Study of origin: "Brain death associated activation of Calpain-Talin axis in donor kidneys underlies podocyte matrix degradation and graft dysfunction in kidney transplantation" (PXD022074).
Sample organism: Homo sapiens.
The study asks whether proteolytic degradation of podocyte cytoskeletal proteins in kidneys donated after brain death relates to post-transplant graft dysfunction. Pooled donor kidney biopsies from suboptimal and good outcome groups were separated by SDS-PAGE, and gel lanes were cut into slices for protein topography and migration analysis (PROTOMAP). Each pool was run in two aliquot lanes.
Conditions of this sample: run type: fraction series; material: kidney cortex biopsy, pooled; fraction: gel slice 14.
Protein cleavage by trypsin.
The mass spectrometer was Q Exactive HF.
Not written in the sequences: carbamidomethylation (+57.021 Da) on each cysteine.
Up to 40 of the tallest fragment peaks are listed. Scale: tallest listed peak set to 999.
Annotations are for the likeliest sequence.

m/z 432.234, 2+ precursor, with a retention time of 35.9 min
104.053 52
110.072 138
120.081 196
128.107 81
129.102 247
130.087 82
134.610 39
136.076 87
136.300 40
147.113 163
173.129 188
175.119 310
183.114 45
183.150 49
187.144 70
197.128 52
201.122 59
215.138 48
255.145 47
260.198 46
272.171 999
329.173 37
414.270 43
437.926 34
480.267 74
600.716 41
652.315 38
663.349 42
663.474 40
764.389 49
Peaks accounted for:
* 272.17 = y2+
* 175.12 = y1+
* 173.13 = a2+
* 136.08 = Imm-Y
* 187.14 = int TI-CO
* 201.12 = b2+
* 197.13 = int TI-H2O
* 764.39 = y6+
* 215.14 = int TI
* 255.15 = y2-NH3+
* 183.11 = b2-H2O+
* 663.35 = y5+
Putative peptide: VTIYDPR
P(correct): 95%
Lower-ranked matches: nothing close
Modifications: none
Chemical formula: C39H62N10O12
Bonds covered: 4 of 6
From protein: F-box/WD repeat-containing protein 9 (FBXW9, Q5XUX1)
Neutral mass: 862.453 Da
Order taken from the database: I3-D5